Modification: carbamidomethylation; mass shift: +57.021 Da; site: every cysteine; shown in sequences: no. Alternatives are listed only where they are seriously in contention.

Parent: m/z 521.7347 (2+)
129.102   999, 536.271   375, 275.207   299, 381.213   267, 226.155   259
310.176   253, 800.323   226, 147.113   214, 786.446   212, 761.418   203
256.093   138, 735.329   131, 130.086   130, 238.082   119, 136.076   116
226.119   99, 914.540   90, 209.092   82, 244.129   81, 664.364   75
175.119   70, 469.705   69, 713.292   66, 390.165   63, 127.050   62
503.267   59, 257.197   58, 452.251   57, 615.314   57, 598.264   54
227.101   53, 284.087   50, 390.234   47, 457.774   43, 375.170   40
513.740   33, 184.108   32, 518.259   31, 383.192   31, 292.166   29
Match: NKSDEYMR
Estimated probability: 90%
Not ruled out: none
Molecular formula: C42H67N13O16S
Monoisotopic mass: 1041.4549 Da
Mass error: -0.1 ppm
Explained intensity: 12%
Bond coverage: 4 of 7
Precursor neutral mass: 1041.455 Da
Assigned peaks: 175.12 = y1, 598.26 = y4, 713.29 = y5, 800.32 = y6, 226.12 = b2-17, 136.08 = immonium Y

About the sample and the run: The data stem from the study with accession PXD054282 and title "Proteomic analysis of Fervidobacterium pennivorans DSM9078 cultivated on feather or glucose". In terms of species, the sample is from Fervidobacterium pennivorans DSM 9078. Sample conditions: strain: DSM 9078; genome: CP003260. The sample was digested using trypsin. Mass spectrometer: Orbitrap Exploris 480.